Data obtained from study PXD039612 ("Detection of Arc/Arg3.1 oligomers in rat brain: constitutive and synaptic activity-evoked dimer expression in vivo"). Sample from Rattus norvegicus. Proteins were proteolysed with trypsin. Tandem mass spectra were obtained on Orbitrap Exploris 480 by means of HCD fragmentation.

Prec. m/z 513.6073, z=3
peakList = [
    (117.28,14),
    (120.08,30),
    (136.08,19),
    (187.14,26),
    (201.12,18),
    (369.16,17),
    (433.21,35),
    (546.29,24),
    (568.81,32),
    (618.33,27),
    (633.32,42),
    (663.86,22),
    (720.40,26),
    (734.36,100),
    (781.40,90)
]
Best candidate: TLYLQSVTSIEER
Assignment confidence: 0.90
Modifications: none
Theoretical neutral mass: 1537.7988 Da
Intensity explained: 51%
Backbone bonds with an ion: 4 of 12
Precursor neutral mass: 1537.800 Da
Residues the ladder does not order: T1-V7, E11-R13
Marked peaks:
136.08,imm. Y
187.14,a2
201.12,int VT
433.21,y3
546.29,y4
633.32,y5
734.36,y6